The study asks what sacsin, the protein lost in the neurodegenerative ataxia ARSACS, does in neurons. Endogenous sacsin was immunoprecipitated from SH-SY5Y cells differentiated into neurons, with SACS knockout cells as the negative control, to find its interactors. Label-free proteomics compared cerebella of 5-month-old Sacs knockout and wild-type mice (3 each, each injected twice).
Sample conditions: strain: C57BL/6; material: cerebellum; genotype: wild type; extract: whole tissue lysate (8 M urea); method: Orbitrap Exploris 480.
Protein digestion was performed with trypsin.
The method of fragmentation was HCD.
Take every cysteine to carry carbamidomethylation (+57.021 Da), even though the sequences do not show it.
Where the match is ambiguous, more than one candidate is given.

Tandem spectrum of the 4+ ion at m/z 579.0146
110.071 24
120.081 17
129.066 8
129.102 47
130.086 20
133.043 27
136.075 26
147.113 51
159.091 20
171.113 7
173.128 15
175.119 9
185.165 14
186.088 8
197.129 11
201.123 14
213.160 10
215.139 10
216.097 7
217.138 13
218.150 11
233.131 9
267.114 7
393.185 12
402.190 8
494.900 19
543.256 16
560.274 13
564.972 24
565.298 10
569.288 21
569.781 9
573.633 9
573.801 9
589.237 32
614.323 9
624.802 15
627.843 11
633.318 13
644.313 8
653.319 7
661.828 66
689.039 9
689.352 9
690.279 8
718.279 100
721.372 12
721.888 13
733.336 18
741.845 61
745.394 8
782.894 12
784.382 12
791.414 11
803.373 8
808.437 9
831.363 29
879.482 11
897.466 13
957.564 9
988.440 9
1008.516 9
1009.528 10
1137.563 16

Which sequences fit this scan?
{"MREGDELCGQEEAFRTWAK": 0.99}

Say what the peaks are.
147.113 is y1+; 218.150 is y2+; 808.437 is y6+; 879.482 is y7+; 1008.516 is y8+; 1137.563 is y9+; 569.288 is y9++; 633.318 is y10++; 661.828 is y11++; 741.845 is y12++; 494.900 is y12+++; 589.237 is b5+; 718.279 is b6+; 831.363 is b7+; 129.102 is y1-H2O+; 130.086 is y1-NH3+; 201.123 is y2-NH3+; 791.414 is y6-NH3+; 560.274 is y9-H2O++; 624.802 is y10-NH3++; 653.319 is y11-NH3++; 733.336 is y12-NH3++; 803.373 is a7+; 186.088 is internal-GQ; 120.081 is immonium F; 133.043 is immonium C(cam); 159.091 is immonium W; 1009.528 is y8+ M+1

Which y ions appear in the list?
y1, y2, y6, y7, y8, y9, y10, y11 and y12.

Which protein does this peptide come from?
Nitric oxide synthase 1 (NOS1, P29475, Homo sapiens), residues 919 to 937; the same sequence is also encoded elsewhere (other genes: 1).

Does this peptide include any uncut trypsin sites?
2, C-terminal to R2 and R15.

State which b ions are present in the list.
b5, b6 and b7.